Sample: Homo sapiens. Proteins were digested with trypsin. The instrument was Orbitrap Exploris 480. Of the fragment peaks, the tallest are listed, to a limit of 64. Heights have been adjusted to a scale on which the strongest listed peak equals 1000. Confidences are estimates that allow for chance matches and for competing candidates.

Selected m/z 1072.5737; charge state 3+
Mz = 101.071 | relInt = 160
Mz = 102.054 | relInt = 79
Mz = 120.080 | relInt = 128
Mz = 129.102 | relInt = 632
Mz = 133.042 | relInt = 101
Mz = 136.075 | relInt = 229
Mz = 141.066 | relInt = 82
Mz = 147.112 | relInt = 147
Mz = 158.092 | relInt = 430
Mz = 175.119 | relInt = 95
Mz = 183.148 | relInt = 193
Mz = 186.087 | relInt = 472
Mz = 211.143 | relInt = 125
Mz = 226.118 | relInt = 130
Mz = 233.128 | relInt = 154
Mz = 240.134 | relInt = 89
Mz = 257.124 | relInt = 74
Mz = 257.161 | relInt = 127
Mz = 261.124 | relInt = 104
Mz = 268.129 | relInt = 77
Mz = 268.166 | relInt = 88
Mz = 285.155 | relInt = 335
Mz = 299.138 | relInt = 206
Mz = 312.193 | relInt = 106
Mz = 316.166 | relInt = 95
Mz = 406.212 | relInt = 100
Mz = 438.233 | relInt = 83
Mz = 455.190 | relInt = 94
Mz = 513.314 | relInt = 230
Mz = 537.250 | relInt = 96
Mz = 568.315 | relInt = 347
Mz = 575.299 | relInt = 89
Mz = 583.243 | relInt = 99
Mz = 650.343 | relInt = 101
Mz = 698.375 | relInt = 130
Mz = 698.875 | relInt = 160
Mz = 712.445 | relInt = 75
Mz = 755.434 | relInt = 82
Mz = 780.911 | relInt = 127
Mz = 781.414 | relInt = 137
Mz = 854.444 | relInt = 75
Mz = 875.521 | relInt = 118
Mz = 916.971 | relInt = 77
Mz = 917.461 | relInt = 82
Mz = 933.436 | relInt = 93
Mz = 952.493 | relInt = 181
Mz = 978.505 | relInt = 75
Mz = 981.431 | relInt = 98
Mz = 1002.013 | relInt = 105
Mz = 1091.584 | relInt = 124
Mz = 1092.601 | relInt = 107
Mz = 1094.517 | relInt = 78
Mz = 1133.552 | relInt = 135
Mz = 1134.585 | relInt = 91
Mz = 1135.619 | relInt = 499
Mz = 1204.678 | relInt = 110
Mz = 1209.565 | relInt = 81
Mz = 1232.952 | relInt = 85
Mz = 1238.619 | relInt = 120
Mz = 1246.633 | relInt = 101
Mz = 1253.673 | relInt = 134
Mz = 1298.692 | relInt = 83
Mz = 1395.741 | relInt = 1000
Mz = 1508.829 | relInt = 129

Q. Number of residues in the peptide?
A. The peptide has 27 residues.

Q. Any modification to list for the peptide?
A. The answer is no.

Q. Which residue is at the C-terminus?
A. Arginine, R.

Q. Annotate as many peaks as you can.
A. 101.071 -> imm Q; 120.080 -> imm F; 136.075 -> imm Y; 158.092 -> y1-NH3; 175.119 -> y1; 183.148 -> internal-LP-CO; 211.143 -> internal-LP; 233.128 -> internal-PY-CO; 240.134 -> internal-PAA; 257.124 -> internal-QQ; 257.161 -> y5(2+); 261.124 -> internal-PY; 268.166 -> internal-PVA; 299.138 -> a2; 455.190 -> b3; 513.314 -> y5; 568.315 -> y10(2+); 583.243 -> b4; 698.375 -> y12(2+); 698.875 -> y12(2+) isotope; 712.445 -> y7; 780.911 -> b13(2+); 781.414 -> b13(2+) isotope; 854.444 -> b14(2+); 978.505 -> b8; 1091.584 -> b9; 1135.619 -> y10; 1204.678 -> b10; 1298.692 -> y11; 1395.741 -> y12; 1508.829 -> y13

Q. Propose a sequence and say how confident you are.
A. YYQQKPVALINNQFLPYPYYAKPAAVR
Probability: 0.99

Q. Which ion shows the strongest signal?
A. Peak m/z 1395.741 -> y12: the last 12 residues (PYPYYAKPAAVR), charge 1+.